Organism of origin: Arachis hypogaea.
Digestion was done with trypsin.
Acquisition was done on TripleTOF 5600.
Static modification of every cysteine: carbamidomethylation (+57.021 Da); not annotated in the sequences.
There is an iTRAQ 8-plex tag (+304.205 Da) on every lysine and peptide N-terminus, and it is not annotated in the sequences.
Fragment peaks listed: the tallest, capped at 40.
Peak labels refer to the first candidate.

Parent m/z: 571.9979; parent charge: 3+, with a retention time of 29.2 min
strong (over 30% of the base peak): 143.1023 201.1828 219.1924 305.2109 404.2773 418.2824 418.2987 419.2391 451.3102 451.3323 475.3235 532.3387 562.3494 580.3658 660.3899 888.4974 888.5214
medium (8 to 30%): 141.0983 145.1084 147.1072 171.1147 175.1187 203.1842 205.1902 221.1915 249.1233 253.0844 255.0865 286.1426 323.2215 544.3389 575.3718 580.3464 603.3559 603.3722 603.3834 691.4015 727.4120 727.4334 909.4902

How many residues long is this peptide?
11 amino acid residues.

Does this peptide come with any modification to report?
No, none to report.

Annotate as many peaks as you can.
ion	m/z
y1	451.3102
y2	580.3658
y3	727.4334
b1	418.2987
b2	475.3235
b3	532.3387
b4	603.3722
b5	660.3899
b7	888.4974
y2-H2O	562.3494
cleaved tag	305.2109

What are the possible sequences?
LGGAGLDVFEK - firm

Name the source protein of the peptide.
glyoxylate reductase (NADP(+)) (Ahy_B09g094879, A0A444XCB6), residues 250 to 260 (not unique: other genes encoding it, 1).

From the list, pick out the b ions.
b1, b2, b3, b4, b5 and b7.

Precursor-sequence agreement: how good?
Taking 572.0047 as the calculated m/z, the error equals -11.9 ppm.